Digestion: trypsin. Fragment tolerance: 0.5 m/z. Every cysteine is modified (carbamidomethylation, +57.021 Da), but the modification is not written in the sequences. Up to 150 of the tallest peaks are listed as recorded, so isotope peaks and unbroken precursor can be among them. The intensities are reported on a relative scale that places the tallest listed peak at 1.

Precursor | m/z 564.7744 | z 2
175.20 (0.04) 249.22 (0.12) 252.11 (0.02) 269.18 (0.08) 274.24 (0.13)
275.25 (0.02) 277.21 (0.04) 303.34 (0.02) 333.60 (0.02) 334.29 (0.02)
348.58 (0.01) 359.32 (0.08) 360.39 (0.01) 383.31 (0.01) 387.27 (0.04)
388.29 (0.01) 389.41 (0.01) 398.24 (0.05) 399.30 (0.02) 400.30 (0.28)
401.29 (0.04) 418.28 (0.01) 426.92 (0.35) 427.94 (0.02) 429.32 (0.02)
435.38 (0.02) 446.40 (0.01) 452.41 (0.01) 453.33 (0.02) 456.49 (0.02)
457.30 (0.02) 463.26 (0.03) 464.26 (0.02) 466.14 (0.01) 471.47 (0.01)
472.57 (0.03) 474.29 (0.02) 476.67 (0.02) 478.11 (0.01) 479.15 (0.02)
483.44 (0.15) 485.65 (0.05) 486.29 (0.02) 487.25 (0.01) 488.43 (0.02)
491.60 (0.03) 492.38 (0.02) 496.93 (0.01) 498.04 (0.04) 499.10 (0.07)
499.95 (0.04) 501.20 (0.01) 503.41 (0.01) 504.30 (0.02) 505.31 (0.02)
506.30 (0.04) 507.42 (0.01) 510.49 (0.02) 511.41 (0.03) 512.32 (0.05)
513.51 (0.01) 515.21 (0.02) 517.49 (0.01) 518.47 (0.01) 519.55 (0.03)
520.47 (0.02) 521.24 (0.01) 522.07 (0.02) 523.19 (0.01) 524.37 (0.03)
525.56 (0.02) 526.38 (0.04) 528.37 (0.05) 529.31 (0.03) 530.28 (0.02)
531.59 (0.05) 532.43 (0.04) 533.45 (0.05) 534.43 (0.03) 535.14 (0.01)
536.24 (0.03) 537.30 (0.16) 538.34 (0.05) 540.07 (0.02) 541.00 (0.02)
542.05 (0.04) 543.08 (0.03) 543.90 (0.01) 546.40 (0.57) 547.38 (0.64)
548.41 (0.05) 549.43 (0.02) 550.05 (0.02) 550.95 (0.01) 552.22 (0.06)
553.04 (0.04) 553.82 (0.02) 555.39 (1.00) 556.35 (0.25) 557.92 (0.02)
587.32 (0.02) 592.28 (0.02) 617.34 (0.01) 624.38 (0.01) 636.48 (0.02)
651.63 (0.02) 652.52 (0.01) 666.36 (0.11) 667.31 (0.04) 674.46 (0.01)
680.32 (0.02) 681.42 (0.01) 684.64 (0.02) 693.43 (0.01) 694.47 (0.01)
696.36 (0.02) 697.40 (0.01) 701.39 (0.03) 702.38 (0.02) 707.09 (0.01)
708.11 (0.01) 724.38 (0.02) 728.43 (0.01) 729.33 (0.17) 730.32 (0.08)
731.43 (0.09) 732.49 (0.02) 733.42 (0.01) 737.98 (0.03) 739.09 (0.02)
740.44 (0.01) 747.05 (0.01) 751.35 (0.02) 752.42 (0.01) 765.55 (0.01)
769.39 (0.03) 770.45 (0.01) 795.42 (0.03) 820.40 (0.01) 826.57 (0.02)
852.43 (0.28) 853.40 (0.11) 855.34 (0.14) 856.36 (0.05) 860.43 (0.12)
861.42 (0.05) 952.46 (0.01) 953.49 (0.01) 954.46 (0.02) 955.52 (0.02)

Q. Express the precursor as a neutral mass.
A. Take the m/z, subtract 1.00728, multiply what remains by 2, and you get 1127.534 Da.

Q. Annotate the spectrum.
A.
175.20,y1
249.22,a2
277.21,b2
400.30,y3
401.29,y3 iso1
426.92,y7^2+
463.26,b4
483.44,y8^2+
537.30,y4
538.34,y4 iso1
555.39,precursor-H2O^2+
666.36,y5
667.31,y5 iso1
701.39,a6
729.33,b6
730.32,b6 iso1
795.42,y6
852.43,y7
853.40,y7 iso1
954.46,b8

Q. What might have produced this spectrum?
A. YLGEEHPQR
Match probability: 99%